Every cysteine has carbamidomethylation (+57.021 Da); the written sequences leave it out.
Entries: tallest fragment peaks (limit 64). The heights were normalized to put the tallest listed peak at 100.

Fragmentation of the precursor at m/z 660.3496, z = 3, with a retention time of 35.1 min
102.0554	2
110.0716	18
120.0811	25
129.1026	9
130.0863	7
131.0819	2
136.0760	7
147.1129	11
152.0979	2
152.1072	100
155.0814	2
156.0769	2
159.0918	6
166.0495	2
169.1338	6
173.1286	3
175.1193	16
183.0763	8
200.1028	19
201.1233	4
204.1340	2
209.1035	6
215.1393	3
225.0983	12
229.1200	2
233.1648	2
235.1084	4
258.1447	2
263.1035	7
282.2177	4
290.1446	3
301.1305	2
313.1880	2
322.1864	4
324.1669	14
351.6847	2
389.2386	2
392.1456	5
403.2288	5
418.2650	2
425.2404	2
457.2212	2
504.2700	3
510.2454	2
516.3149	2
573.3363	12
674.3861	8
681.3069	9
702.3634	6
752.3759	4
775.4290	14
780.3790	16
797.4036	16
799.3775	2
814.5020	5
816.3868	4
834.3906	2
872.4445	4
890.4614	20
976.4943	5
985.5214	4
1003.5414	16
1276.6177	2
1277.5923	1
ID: SHVWGNVK(cr)LDTTGLIDR [secure, 99%]
Elemental formula: C88H139N25O27; Monoisotopic mass: 1978.0272 Da; Error: -0.1 ppm; Intensity explained: 38%; Source protein: 3-oxoacyl-[acyl-carrier-protein] synthase 1 (fabB, P0A953); Precursor neutral mass: 1978.027 Da
Annotation: 890.4614 (y8) | 110.0716 (imm(H)) | 780.3790 (b7) | 1003.5414 (y9) | 175.1193 (y1) | 324.1669 (b3) | 775.4290 (y7) | 573.3363 (y5) | 225.0983 (b2) | 681.3069 (b6) | 674.3861 (y6) | 159.0918 (imm(W)) | 976.4943 (b8) | 403.2288 (y3) | 985.5214 (y9-H2O) | 872.4445 (y8-H2O) | 290.1446 (y2) | 457.2212 (VWGN internal) | 425.2404 (K(cr)LD internal) | 510.2454 (b4) | 516.3149 (y4)

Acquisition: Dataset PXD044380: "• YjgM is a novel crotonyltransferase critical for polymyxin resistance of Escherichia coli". Material from Escherichia coli was analysed. The study asks whether lysine crotonylation occurs in Escherichia coli and how the crotonyltransferase YjgM affects polymyxin resistance through crotonylation of PmrA. Crotonylated peptides were enriched from whole-cell protein digests and analysed by LC-MS/MS. Only one wild-type run is deposited here. Recorded for this sample: material: whole-cell protein; genotype: wild type; extract: crotonyl-lysine peptide enrichment. Protease used: trypsin. MS instrument: Q Exactive | fragmentation: HCD.